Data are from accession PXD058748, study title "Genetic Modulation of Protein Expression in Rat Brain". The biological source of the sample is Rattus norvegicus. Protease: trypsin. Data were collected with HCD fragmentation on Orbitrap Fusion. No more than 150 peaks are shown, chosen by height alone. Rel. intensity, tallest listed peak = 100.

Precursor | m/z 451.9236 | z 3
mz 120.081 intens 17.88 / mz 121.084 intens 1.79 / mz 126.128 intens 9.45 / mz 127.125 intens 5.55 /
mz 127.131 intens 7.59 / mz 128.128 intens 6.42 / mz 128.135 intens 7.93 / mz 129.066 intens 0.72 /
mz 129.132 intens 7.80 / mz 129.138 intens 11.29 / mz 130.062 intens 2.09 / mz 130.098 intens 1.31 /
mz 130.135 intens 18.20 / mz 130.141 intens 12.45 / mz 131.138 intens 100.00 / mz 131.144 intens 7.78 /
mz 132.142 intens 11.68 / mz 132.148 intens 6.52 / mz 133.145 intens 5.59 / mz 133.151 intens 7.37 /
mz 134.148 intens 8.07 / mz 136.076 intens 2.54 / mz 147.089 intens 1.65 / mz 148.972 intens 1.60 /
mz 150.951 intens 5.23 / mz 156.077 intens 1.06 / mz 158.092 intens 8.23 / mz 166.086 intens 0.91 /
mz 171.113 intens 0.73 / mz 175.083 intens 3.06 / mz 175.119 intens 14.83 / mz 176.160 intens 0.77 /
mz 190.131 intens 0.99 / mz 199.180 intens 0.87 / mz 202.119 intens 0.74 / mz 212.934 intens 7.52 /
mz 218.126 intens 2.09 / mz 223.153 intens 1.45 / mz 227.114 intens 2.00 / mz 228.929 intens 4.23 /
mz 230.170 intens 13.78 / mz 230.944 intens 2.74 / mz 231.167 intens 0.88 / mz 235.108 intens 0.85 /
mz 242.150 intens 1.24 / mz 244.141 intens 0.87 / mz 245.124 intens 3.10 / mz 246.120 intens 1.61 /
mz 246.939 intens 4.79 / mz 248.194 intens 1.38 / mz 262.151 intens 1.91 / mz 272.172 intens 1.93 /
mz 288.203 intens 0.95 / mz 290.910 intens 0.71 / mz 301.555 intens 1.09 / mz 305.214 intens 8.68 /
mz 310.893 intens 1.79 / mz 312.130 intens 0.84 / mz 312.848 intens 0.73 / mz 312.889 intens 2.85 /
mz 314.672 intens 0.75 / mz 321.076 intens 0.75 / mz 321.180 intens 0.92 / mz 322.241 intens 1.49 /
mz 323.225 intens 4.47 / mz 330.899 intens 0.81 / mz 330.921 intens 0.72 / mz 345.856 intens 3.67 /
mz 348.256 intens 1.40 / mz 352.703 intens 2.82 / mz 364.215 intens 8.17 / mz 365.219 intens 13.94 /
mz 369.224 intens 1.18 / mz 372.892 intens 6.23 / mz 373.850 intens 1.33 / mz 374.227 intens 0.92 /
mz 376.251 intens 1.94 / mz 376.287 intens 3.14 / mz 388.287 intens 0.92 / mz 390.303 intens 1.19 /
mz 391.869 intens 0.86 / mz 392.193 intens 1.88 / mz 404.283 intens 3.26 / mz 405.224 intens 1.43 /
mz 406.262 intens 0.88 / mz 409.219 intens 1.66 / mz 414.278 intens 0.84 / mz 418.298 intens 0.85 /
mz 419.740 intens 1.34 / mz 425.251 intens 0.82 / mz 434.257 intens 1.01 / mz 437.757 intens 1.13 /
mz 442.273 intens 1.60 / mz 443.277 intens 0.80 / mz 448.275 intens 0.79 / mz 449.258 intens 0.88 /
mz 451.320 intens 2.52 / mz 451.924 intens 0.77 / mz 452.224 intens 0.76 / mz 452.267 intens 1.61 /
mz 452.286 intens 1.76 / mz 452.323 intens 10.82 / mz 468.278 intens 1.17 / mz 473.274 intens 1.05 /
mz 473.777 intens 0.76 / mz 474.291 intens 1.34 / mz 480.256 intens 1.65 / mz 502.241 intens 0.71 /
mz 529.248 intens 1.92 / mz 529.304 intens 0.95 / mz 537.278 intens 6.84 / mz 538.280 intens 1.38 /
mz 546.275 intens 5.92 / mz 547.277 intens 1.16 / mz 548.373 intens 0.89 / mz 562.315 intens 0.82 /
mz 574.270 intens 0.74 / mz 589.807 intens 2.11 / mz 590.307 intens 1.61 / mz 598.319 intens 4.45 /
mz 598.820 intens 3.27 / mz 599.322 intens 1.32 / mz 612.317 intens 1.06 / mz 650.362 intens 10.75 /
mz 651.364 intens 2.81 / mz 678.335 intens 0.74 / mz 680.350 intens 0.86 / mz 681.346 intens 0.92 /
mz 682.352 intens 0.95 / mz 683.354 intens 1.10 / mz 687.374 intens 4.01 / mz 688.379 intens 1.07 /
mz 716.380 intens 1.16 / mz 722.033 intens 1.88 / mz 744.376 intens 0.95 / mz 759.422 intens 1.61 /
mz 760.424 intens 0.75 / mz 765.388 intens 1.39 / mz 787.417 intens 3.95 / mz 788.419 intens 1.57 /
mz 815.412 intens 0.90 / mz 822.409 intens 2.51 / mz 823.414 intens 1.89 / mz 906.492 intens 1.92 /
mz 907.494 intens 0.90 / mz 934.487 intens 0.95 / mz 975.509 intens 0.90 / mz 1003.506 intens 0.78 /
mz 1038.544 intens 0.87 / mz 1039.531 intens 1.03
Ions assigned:
| m/z | ion |
|---|---|
| 175.119 | y1 +R |
| 262.151 | y2 +S |
| 409.219 | y3 +F |
| 480.256 | y4 +A |
| 537.278 | y5 +G |
| 650.362 | y6 +L |
| 765.388 | y7 +D |
| 822.409 | y8 +G |
| 376.251 | b1 +[TMTpro]-A |
| 352.703 | b4 2+ +RGD |
| 437.757 | b6 2+ +LG |
| 473.274 | b7 2+ +A |
| 158.092 | y1-NH3 |
| 244.141 | y2-H2O |
| 245.124 | y2-NH3 |
| 392.193 | y3-NH3 |
| 687.374 | b4-NH3 |
| 348.256 | a1 |
| 451.924 | p 3+ |
| 242.150 | internal LGA |
| 120.081 | imm(F) |
| 305.214 | cleaved tag |
| 126.128 | reporter ion |
| 127.125 | reporter ion |
| 127.131 | reporter ion |
| 128.128 | reporter ion |
| 128.135 | reporter ion |
| 129.132 | reporter ion |
| 129.138 | reporter ion |
| 130.135 | reporter ion |
| 130.141 | reporter ion |
| 131.138 | reporter ion |
| 131.144 | reporter ion |
| 132.142 | reporter ion |
| 132.148 | reporter ion |
| 133.145 | reporter ion |
| 133.151 | reporter ion |
| 134.148 | reporter ion |
| 121.084 | imm(F) isotope |
| 473.777 | b7 2+ isotope |
| 538.280 | y5 isotope |
| 651.364 | y6 isotope |
| 688.379 | b4-NH3 isotope |
| 823.414 | y8 isotope |
Plausible peptides:
1. [TMTpro]-ARGDLGAFSR: very high
Modifications: a TMTpro tag on the N-terminus | Error: +0.3 ppm | Intensity explained: 61% | Bond coverage: 9 of 9 | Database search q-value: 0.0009 | Protein match: Peptidyl-prolyl cis-trans isomerase (Pin1, B0BNL2) | Taxon: Rattus norvegicus | Measured neutral mass: 1352.749 Da